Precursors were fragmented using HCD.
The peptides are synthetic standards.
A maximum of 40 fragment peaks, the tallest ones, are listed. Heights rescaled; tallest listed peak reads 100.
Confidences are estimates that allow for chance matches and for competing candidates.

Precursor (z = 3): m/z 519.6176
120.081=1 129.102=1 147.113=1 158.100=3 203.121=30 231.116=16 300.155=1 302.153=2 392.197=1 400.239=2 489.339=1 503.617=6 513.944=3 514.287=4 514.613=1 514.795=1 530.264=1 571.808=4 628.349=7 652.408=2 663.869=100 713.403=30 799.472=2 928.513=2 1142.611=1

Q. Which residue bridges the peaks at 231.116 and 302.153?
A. gap=71.037; residue=alanine (A); residue mass=71.037

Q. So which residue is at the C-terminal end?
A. Lysine, i.e. K.

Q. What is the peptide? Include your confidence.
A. MVALDVEFYTLKK (confidence 99%)

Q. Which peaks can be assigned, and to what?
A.
imm(F) 120.081
y1-H2O 129.102
y1 147.113
a2 203.121
b2 231.116
internal ALD 300.155
b3 302.153
y6^2 400.239
y4 489.339
p-NH3^3 513.944
b5 530.264
y9^2 571.808
y10^2 628.349
y5 652.408
y11^2 663.869
y12^2 713.403
y6 799.472
y7 928.513
y9 1142.611

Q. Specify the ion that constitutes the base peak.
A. m/z 663.869 is identified as y11^2, representing the last 11 residues (ALDVEFYTLKK), charge 2+.

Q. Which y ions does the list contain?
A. y1, y4, y5, y6, y7, y9, y10, y11 and y12.